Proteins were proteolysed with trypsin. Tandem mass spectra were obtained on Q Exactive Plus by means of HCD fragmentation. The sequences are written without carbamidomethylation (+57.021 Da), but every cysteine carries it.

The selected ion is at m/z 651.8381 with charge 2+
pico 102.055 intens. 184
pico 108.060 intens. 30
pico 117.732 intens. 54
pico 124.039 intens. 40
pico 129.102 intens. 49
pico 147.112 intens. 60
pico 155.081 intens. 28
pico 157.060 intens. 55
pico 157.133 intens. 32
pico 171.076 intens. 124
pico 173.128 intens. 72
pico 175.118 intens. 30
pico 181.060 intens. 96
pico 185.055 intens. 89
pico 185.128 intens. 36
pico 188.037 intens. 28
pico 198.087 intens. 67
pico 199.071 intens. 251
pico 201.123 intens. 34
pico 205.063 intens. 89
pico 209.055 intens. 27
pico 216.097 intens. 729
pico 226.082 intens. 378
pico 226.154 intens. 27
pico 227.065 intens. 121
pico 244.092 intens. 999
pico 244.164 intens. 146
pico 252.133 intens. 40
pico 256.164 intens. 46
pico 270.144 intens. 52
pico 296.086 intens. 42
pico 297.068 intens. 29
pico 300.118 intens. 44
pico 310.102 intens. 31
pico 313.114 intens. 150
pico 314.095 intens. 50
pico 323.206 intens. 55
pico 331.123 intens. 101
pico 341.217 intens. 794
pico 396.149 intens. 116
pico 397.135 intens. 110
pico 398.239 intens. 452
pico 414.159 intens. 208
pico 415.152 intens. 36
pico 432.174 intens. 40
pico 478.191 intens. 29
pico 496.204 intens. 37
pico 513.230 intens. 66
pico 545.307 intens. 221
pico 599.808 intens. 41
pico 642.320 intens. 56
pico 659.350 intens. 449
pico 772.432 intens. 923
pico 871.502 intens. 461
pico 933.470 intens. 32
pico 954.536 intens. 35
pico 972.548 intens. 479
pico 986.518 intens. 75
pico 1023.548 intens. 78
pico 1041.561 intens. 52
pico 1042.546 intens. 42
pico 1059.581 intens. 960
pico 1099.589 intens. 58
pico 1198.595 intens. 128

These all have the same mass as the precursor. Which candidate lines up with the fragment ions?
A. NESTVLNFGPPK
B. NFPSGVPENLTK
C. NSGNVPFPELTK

A, which is NESTVLNFGPPK.

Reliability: 0.99
Matched peaks:
102.055 → immonium E
129.102 → y1-H2O
147.112 → y1
155.081 → int GP
173.128 → int TV-CO
201.123 → int TV
216.097 → a2
226.082 → b2-H2O
226.154 → y2-H2O
227.065 → b2-NH3
244.092 → b2
244.164 → y2
252.133 → int GPP
313.114 → b3-H2O
314.095 → b3-NH3
323.206 → y3-H2O
331.123 → b3
341.217 → y3
398.239 → y4
414.159 → b4-H2O
432.174 → b4
513.230 → b5-H2O
545.307 → y5
642.320 → y6-NH3
659.350 → y6
772.432 → y7
871.502 → y8
954.536 → y9-H2O
972.548 → y9
1041.561 → y10-H2O
1042.546 → y10-NH3
1059.581 → y10